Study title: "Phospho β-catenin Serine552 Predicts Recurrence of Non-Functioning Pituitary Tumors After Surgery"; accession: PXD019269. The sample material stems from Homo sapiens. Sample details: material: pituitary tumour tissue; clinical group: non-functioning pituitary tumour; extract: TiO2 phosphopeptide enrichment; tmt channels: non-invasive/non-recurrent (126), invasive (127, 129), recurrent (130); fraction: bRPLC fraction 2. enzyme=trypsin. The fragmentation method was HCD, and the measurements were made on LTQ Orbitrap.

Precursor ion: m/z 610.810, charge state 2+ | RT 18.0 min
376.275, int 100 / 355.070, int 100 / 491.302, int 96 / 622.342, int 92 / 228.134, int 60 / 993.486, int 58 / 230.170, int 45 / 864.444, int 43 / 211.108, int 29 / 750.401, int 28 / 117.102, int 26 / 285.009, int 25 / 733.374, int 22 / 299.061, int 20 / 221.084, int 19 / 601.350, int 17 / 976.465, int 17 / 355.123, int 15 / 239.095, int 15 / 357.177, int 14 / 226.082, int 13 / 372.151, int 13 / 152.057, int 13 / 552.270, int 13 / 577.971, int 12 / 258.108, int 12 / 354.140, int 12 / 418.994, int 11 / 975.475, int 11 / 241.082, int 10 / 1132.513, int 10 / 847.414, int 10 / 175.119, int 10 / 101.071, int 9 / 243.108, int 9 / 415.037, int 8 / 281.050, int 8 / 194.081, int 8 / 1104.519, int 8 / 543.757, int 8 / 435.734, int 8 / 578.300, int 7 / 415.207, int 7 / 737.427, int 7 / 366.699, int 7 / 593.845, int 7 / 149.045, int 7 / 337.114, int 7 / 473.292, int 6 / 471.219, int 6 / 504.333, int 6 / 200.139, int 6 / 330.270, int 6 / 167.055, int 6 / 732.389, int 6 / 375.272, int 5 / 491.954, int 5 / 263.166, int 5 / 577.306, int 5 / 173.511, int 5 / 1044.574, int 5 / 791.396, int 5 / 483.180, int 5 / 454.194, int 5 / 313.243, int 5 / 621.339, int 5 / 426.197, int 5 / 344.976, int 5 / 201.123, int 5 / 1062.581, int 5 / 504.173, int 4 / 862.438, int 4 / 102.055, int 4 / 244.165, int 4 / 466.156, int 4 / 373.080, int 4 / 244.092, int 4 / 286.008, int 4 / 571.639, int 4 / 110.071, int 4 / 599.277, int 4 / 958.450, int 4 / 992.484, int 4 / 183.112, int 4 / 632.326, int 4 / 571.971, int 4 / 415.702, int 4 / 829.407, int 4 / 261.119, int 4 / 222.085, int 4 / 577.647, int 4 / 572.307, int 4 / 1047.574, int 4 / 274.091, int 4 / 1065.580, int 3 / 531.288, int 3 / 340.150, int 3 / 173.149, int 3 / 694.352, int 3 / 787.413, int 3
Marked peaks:
| m/z | ion |
|---|---|
| 376.275 | y(1) |
| 491.302 | y(2) |
| 622.342 | y(3) |
| 750.401 | y(4) |
| 864.444 | y(5) |
| 993.486 | y(6) |
| 228.134 | b(2) |
| 357.177 | b(3) |
| 471.219 | b(4) |
| 599.277 | b(5) |
| 473.292 | y(2)-H2O |
| 732.389 | y(4)-H2O |
| 733.374 | y(4)-NH3 |
| 366.699 | y(4)-H2O++ |
| 847.414 | y(5)-NH3 |
| 975.475 | y(6)-H2O |
| 976.465 | y(6)-NH3 |
| 1104.519 | y(7)-NH3 |
| 552.270 | y(7)-H2O++ |
| 211.108 | b(2)-NH3 |
| 340.150 | b(3)-NH3 |
| 454.194 | b(4)-NH3 |
| 200.139 | a(2) |
| 226.082 | int(EN-H2O) |
| 243.108 | int(NQ) |
| 244.092 | int(EN) |
| 258.108 | int(QE) |
| 354.140 | int(QEN-H2O) |
| 372.151 | int(QEN) |
| 101.071 | imm Q |
| 102.055 | imm E |
| 230.170 | tag ion |
Sequence: VQENQMDK(+229.16) (firm)
Cleavages seen: 6 of 7 | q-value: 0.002 | From protein: Secretogranin-1 (CHGB, P05060) | Residues: 448-455 | Species: Homo sapiens | Neutral mass: 1219.605 Da | Residues whose order the peaks leave open: V1-Q2